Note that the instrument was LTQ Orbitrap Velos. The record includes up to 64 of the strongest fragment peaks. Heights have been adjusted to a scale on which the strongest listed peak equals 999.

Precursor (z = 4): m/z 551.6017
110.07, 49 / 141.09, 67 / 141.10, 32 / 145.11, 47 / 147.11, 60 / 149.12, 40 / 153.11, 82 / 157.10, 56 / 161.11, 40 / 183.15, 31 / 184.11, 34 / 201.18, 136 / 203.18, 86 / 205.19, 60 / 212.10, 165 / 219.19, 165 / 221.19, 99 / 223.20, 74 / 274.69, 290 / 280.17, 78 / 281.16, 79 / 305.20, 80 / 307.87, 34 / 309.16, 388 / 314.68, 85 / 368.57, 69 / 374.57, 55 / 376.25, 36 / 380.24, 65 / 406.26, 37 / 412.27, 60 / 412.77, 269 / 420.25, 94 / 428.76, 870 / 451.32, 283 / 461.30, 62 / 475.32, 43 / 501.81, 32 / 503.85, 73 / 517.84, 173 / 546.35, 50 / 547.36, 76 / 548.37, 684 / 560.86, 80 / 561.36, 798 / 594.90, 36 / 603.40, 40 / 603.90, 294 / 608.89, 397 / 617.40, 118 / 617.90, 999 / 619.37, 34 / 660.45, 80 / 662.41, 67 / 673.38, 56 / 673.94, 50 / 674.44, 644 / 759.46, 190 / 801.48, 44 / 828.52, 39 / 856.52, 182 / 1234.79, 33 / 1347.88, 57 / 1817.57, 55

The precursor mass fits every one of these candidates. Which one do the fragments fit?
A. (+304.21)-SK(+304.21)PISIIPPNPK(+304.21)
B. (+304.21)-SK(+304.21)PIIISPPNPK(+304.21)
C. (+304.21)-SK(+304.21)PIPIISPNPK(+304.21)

Best fit: A

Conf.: 99%
What each peak is: 451.32 (y1 +K(+304.21)) | 548.37 (y2 +P) | 274.69 (y2²⁺) | 662.41 (y3 +N) | 759.46 (y4 +P) | 380.24 (y4²⁺) | 856.52 (y5 +P) | 428.76 (y5²⁺) | 412.77 (b2²⁺ +(+304.21)-SK(+304.21)) | 461.30 (b3²⁺ +P) | 517.84 (b4²⁺ +I) | 561.36 (b5²⁺ +S) | 1234.79 (b6 +I) | 617.90 (b6²⁺) | 1347.88 (b7 +I) | 674.44 (b7²⁺) | 828.52 (b10²⁺ +PPN) | 420.25 (y5-NH3²⁺) | 608.89 (b6-H2O²⁺) | 184.11 (internal-PN-CO) | 212.10 (internal-PN) | 309.16 (internal-PPN)